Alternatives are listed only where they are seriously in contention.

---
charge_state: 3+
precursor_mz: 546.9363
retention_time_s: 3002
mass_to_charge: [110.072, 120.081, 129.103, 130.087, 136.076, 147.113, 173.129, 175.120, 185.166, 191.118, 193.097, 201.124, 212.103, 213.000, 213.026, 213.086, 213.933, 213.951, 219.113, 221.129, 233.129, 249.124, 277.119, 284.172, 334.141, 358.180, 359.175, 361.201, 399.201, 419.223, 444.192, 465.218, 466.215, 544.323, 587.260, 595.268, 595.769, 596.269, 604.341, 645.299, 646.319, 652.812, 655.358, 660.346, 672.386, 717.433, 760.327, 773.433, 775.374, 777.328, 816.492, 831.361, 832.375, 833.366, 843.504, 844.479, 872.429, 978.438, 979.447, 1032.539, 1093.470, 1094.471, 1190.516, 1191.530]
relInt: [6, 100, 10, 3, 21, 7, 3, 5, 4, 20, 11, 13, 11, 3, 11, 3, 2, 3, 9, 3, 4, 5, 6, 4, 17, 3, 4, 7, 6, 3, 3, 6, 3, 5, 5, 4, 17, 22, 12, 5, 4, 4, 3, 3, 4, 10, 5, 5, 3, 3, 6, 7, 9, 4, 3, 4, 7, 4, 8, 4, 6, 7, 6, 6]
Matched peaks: 147.113 [y_1 +K], 284.172 [y_2 +H], 544.323 [y_4 +LF], 672.386 [y_5 +Q], 773.433 [y_6 +T], 844.479 [y_7 +A], 1032.539 [y_9 +ST], 646.319 [y_11²⁺ +C[+57.0215]V], 129.103 [y_1-H2O], 130.087 [y_1-NH3], 655.358 [y_5-NH3], 777.328 [b_7-H2O], 1191.530 [b_11-NH3], 233.129 [a_2], 444.192 [internal PSC[+57.0215]V], 110.072 [imm. H], 120.081 [imm. F], 136.076 [imm. Y]
Likeliest peptide: YPSC[+57.0215]VSTATQLFHK
Assignment confidence: near certain
Mods: carbamidomethylation on C4 | Error: -0.1 ppm | Bonds covered: 8 of 13 | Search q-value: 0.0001 | Protein's organism: Danio rerio | Order not fixed by the main ion series: Y1-S3, C4-V5, S6-T7, L11-F12

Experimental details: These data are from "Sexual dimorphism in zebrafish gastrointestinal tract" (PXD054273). Organism(s): Danio rerio. Sample details: material: gastrointestinal tract. Enzyme: trypsin. How were the spectra acquired? On Q Exactive HF, using HCD.